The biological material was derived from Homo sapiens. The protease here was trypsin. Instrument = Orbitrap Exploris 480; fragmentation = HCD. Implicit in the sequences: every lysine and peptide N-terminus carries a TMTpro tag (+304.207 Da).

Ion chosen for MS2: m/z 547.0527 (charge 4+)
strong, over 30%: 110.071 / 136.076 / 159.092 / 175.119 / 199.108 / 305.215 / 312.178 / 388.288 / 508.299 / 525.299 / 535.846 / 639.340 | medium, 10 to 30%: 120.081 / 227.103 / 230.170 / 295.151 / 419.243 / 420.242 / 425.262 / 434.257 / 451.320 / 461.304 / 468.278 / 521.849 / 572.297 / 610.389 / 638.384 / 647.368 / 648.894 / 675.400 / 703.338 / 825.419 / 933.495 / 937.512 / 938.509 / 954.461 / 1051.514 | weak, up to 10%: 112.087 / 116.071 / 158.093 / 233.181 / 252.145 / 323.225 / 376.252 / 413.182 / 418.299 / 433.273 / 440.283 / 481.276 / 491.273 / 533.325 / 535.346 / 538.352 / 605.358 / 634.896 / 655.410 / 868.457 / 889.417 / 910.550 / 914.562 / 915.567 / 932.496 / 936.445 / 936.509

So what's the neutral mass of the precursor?
2184.182 Da = 4 × (m/z − 1.00728).

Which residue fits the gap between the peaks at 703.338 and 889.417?
The difference is 186.079, which corresponds to tryptophan (W), residue mass 186.079.

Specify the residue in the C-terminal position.
It is arginine (R).

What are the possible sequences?
YGIKPEWMM[Oxidation]IHR - 95%

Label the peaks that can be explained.
175.119	y1
312.178	y2
425.262	y3
572.297	y4
703.338	y5
889.417	y6
468.278	b1
525.299	b2
638.384	b3
535.846	b4²⁺
648.894	b6²⁺
937.512	b10²⁺
158.093	y1-NH3
295.151	y2-NH3
508.299	y4-CH4SO
639.340	y5-CH4SO
825.419	y6-CH4SO
954.461	y7-CH4SO
1051.514	y8-CH4SO
440.283	a1
610.389	a3
199.108	int. PE-CO
227.103	int. PE
413.182	int. PEW
110.071	imm(H)
112.087	imm(R-NH3)
136.076	imm(Y)
159.092	imm(W)
305.215	cleaved tag

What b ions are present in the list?
b1, b2, b3, b4, b6 and b10.